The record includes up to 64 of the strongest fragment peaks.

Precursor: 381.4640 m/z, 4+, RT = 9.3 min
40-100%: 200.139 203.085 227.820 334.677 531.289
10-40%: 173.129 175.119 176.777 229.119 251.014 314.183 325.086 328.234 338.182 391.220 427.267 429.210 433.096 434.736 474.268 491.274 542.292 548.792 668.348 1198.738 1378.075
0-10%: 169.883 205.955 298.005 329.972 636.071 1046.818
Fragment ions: 175.119 (y1) | 474.268 (y4) | 531.289 (y5) | 668.348 (y6) | 334.677 (y6^2) | 391.220 (y7^2) | 434.736 (y8^2) | 491.274 (y9^2) | 548.792 (y10^2) | 200.139 (b2) | 314.183 (b3) | 427.267 (b4) | 542.292 (b5) | 229.119 (internal-ID) | 338.182 (internal-SLH)
Peptide matches: {"AKNIDLSLHGAIDR": 0.99}
Mods: none; Calculated mass: 1521.8263 Da; Intensity explained: 59%; Bonds covered: 10 of 13; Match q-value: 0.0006; Observed mass: 1521.827 Da; Order not shown by the fragments: A1-K2, A11-D13

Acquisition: The sample was digested using trypsin. Instrument of acquisition: Orbitrap Exploris 240.